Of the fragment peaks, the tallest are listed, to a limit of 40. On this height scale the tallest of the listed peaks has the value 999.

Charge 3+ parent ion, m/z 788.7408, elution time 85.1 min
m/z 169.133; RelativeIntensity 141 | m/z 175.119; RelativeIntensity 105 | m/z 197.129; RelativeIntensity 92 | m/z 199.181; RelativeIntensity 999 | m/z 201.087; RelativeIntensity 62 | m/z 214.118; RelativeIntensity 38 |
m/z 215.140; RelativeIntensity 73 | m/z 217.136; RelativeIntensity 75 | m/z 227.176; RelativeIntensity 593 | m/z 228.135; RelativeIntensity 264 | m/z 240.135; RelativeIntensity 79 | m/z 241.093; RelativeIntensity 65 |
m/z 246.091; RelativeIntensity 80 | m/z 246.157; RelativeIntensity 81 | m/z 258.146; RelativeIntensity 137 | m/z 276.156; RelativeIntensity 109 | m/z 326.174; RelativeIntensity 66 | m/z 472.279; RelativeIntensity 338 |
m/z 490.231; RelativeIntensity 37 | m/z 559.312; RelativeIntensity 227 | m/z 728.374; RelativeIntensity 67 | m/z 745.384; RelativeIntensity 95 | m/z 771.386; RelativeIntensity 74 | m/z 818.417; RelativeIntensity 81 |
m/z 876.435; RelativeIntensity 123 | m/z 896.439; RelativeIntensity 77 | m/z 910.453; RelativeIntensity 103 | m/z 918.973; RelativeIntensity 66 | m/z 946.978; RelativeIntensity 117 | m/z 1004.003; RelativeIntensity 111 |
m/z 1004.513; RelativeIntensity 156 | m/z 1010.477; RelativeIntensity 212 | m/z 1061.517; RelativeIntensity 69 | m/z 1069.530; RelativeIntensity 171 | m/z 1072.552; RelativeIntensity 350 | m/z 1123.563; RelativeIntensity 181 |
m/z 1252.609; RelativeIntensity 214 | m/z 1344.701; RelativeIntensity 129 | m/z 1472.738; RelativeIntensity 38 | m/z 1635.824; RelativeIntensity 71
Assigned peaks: 276.156: y2 +EK, 472.279: y4 +PV, 559.312: y5 +S, 745.384: y6 +W, 876.435: y7 +M, 1072.552: y9 +PV, 1344.701: y12 +GSK, 1635.824: y14 +YQ, 818.417: y14²⁺, 1004.003: y18²⁺, 1069.530: y19²⁺ +M, 227.176: b2 +LL, 946.978: b17²⁺, 258.146: y2-H2O, 199.181: a2, 169.133: internal PV-CO, 197.129: internal PV, 246.091: internal MN, 326.174: internal PVE, 1004.513: y18²⁺ 13C
Call: LLMNGSLYQGSKPVMWSPVEK (prob. 0.99)
PTMs: none
Precursor mass error: -0.5 ppm
Bond coverage: 10 of 20
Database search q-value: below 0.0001
Protein: Isoleucine--tRNA ligase (ileS, A1B835)
Position in protein: 196-216
Taxon: Paracoccus denitrificans
Order not shown by the fragments: N4-L7, Y8-Q9, G10-K12, P13-V14, P18-V19, E20-K21

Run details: The biological material was derived from Paracoccus denitrificans PD1222. Conditions of this sample: strain: PD1222; material: cells; time: mid-exponential phase; extract: SDS lysate, tryptic peptides (SP3). For digestion, trypsin was used. The experiment used Q Exactive as its mass spectrometer.